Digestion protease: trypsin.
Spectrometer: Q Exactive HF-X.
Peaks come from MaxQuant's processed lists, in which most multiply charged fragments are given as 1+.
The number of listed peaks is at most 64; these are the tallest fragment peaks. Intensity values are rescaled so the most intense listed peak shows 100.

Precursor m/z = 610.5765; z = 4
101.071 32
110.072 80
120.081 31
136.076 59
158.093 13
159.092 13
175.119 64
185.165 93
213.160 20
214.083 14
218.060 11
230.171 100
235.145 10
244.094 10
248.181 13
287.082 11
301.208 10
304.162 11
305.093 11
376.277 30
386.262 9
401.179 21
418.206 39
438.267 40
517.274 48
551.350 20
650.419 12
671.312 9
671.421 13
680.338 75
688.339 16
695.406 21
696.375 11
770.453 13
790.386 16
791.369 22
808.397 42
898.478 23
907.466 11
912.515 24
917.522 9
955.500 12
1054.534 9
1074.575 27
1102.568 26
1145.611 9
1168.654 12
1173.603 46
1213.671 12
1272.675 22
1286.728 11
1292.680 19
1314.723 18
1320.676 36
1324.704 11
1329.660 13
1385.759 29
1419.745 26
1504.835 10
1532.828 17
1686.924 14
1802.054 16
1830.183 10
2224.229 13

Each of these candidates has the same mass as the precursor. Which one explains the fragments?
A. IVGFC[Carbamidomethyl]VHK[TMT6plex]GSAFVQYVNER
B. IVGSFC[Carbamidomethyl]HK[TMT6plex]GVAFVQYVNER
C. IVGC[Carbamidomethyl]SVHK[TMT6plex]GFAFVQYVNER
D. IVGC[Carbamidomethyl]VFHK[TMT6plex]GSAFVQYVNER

Best fit: C

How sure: 99%
Annotated peaks: 175.119 y1, 304.162 y2, 418.206 y3, 517.274 y4, 680.338 y5, 808.397 y6, 907.466 y7, 1054.534 y8, 1329.660 y11, 1686.924 y12, 213.160 b2, 1314.723 b10, 1385.759 b11, 1532.828 b12, 158.093 y1-NH3, 401.179 y3-NH3, 790.386 y6-H2O, 791.369 y6-NH3, 185.165 a2, 1286.728 a10, 1504.835 a12, 218.060 int. GC[Carbamidomethyl], 244.094 int. NE, 287.082 int. GC[Carbamidomethyl]S-H2O, 305.093 int. GC[Carbamidomethyl]S, 101.071 immonium Q, 110.072 immonium H, 120.081 immonium F, 136.076 immonium Y, 230.171 whole tag